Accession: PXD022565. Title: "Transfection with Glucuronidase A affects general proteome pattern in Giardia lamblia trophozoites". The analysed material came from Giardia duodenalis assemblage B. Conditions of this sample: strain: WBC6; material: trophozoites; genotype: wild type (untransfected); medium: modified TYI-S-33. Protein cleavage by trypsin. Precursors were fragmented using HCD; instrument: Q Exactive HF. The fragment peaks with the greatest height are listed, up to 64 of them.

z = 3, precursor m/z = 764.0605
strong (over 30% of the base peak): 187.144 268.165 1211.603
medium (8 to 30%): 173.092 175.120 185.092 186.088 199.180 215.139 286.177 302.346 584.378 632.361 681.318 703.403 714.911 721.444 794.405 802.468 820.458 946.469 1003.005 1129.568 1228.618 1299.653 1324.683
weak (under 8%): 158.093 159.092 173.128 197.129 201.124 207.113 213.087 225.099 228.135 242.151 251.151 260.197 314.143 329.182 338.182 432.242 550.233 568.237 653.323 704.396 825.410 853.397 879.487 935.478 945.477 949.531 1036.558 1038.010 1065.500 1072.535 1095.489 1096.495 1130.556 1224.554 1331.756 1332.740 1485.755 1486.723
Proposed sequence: ATLLDDLSHLPDYDHPNLIK (0.99)
Mods: none | Molecular formula: C103H160N26O33 | Calculated mass: 2289.1641 Da | Backbone bonds with an ion: 10 of 19 | Stretches of unproven order: A1-T2, D5-H9, P11-D14, P16-N17
Ion assignments: 260.197 -> y2+ +IK; 187.144 -> y3++ +L; 584.378 -> y5+ +PN; 721.444 -> y6+ +H; 1211.603 -> y10+; 1324.683 -> y11+ +L; 946.469 -> y16++; 1003.005 -> y17++ +L; 173.092 -> b2+ +AT; 286.177 -> b3+ +L; 1072.535 -> b19++; 268.165 -> b3-H2O+; 338.182 -> internal LSH